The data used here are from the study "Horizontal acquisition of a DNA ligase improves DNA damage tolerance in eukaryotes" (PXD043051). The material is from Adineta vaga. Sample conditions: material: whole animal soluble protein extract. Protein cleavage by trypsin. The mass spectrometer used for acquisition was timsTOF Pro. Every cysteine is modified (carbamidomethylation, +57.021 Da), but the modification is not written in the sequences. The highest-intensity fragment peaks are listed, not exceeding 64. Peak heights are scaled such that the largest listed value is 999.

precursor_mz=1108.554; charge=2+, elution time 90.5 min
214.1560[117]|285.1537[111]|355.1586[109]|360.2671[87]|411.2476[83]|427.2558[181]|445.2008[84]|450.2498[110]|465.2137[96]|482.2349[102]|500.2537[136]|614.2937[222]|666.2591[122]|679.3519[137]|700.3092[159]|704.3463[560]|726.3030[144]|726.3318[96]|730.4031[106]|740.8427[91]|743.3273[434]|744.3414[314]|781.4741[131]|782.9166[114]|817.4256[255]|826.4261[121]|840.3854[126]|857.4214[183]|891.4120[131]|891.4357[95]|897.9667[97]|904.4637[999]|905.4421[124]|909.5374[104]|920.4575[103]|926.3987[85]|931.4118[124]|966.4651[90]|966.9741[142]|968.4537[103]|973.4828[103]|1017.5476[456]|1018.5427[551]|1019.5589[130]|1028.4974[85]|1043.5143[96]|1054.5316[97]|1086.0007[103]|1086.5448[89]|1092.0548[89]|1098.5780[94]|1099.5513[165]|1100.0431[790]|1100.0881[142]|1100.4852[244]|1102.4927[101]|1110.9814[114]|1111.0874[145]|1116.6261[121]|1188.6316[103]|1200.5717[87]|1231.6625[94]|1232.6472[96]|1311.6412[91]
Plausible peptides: {"NGISQNELEDVLSLDDDVLK": 0.50, "NGISQNELEDVLSLDDDVIK": 0.50}
Mass alone cannot separate the I and L versions.
Fragment annotation, assuming the first:
| m/z | ion |
|---|---|
| 285.15 | b3 |
| 355.16 | b4-NH3 |
| 482.23 | b5-H2O |
| 500.25 | b5 |
| 614.29 | b6 |
| 704.35 | y6 |
| 726.30 | b7-NH3 |
| 743.33 | b7 |
| 817.43 | y7 |
| 904.46 | y8 |
| 966.47 | y17++ |
| 966.97 | y17++ isotope |
| 1017.55 | y9 |
| 1018.54 | y9 isotope |
| 1099.55 | precursor-H2O++ |
| 1100.04 | precursor-NH3++ |
| 1100.49 | b10 |
| 1116.63 | y10 |
| 1231.66 | y11 |